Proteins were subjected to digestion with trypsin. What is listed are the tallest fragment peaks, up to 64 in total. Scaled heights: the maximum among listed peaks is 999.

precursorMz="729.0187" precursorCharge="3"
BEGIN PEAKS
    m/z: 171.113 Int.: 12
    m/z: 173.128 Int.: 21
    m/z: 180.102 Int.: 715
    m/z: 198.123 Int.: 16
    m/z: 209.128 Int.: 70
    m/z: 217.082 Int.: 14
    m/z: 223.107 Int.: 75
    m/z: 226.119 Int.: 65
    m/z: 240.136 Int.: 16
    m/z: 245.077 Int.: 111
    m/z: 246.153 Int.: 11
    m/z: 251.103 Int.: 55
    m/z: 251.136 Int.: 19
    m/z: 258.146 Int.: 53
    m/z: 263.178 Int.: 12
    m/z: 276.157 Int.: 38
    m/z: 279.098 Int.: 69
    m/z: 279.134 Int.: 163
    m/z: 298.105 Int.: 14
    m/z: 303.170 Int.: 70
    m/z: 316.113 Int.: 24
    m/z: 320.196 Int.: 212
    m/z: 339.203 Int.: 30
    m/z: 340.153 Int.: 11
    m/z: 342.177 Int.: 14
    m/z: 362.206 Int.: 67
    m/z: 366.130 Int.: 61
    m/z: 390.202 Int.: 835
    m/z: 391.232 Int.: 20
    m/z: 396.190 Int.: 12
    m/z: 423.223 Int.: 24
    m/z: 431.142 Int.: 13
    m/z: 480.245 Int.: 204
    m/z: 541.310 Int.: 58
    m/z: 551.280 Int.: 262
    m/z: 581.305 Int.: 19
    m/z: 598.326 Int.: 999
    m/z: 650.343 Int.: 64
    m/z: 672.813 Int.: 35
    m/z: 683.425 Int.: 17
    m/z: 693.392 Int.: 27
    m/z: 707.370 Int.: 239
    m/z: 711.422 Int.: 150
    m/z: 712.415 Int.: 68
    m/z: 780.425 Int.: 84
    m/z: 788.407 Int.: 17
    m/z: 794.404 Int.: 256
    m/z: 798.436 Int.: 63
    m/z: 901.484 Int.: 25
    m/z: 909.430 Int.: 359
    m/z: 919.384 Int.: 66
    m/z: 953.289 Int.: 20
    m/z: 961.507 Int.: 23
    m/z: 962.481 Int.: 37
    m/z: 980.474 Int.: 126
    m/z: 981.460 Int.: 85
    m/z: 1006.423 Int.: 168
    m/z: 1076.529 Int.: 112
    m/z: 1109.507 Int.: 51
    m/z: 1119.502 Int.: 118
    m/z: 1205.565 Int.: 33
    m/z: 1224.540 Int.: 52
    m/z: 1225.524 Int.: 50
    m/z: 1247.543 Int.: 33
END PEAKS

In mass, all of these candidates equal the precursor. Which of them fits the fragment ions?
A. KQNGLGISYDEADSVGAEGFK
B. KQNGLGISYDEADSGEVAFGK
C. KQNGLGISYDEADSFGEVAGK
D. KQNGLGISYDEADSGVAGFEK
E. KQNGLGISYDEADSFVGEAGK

Answer: D

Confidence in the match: 0.99
Marked peaks:
mz,ion
171.113,internal GL
217.082,internal DE-CO
223.107,internal SY-CO
240.136,b2-NH3+
245.077,internal DE
251.103,internal SY
258.146,y2-H2O+
276.157,y2+
279.098,internal YD
298.105,internal DEA-H2O
316.113,internal DEA
342.177,internal NGLG
366.130,internal SYD
423.223,y3+
431.142,internal DEAD
480.245,y4+
541.310,b5+
551.280,y5+
581.305,b6-NH3+
598.326,b6+
650.343,y6+
693.392,b7-H2O+
707.370,y7+
711.422,b7+
780.425,b8-H2O+
794.404,y8+
798.436,b8+
909.430,y9+
961.507,b9+
980.474,y10+
1076.529,b10+
1109.507,y11+
1205.565,b11+
1224.540,y12+